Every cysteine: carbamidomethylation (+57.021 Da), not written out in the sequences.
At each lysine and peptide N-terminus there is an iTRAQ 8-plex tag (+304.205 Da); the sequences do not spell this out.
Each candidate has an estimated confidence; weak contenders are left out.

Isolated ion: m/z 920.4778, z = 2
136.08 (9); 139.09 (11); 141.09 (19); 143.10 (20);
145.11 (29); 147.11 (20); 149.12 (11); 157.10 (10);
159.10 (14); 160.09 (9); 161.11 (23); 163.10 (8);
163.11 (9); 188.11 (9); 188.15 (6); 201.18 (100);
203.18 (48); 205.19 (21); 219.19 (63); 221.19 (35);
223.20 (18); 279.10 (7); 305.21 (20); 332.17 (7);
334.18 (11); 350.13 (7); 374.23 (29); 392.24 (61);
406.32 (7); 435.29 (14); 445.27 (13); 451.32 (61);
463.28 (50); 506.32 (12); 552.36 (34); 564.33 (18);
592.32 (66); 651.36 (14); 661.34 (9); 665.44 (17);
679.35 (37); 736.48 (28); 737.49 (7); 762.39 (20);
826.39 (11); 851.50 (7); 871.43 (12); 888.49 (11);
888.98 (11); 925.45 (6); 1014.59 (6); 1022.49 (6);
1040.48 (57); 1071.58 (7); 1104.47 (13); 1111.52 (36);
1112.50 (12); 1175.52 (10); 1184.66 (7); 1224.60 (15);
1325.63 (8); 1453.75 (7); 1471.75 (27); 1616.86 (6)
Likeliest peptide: SAESM(+15.99)YDALTK (99%)
PTMs: oxidation on M5
Monoisotopic mass: 1838.9545 Da
Neutral mass: 1838.941 Da
Marked peaks: immonium Y 136.08 | cleaved tag 305.21 | int(YDA) 350.13 | b1 392.24 | a2 435.29 | b2-18 445.27 | y1 451.32 | b2 463.28 | y2 552.36 | a3 564.33 | b3 592.32 | a4 651.36 | b4-18 661.34 | y3 665.44 | b4 679.35 | y4 736.48 | b5-64 762.39 | b5 826.39 | y5 851.50 | b6-64 925.45 | b7-64 1040.48 | b7 1104.47 | b8-64 1111.52 | b8 1175.52 | b9-64 1224.60

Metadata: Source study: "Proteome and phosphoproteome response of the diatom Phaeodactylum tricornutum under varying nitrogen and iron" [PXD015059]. The origin of the sample is Phaeodactylum tricornutum. The sample: material: cells. Proteins were proteolysed with trypsin. MS/MS acquired on LTQ Orbitrap Velos.